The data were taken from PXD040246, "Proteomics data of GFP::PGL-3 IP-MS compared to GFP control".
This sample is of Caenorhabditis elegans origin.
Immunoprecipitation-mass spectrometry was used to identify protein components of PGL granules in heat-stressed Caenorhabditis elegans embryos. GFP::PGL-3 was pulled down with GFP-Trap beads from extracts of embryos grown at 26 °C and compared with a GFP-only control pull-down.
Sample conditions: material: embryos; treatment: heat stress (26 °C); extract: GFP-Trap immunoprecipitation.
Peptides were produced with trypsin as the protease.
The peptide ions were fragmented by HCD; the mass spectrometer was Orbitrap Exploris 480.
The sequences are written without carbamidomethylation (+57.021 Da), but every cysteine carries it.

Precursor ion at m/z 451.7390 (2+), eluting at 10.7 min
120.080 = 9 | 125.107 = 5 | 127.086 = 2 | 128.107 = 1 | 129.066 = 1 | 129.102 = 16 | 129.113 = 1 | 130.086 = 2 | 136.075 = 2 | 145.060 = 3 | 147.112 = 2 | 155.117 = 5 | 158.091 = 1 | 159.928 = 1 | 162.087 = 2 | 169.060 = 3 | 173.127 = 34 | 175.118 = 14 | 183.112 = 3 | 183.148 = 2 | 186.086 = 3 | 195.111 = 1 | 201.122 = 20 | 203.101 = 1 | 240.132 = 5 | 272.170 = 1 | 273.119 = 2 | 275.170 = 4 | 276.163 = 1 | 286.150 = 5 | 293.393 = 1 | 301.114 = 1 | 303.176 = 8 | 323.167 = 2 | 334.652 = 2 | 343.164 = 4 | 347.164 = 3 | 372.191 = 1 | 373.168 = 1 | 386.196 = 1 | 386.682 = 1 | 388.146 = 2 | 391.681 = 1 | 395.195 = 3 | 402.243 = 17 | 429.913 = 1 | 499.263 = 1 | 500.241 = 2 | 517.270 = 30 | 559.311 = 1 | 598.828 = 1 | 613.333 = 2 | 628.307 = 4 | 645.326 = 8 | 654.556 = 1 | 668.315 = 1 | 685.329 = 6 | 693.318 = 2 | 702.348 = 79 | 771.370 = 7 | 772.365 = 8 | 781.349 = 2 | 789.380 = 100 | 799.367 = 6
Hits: {"LSGQDVQR": "very high, 99%"}
Mods: none
Formula: C36H63N13O14
Monoisotopic mass: 901.4617 Da
Precursor error: +1.9 ppm
Intensity explained: 78%
Bond coverage: 7 of 7
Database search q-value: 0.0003
Neutral mass: 901.463 Da
Residues whose order the peaks leave open: none
Matched peaks: 129.113 (immonium R); 145.060 (internal SG); 158.091 (y1-17); 173.127 (a2); 175.118 (y1); 183.112 (b2-18); 186.086 (internal GQ); 201.122 (b2); 240.132 (b3-18); 273.119 (internal SGQ); 286.150 (y2-17); 301.114 (internal GQD); 303.176 (y2); 323.167 (y5(2+)); 343.164 (y6-17(2+)); 386.682 (y7-17(2+)); 388.146 (internal SGQD); 395.195 (y7(2+)); 402.243 (y3); 499.263 (y4-18); 500.241 (y4-17); 517.270 (y4); 628.307 (y5-17); 645.326 (y5); 702.348 (y6); 771.370 (y7-18); 789.380 (y7)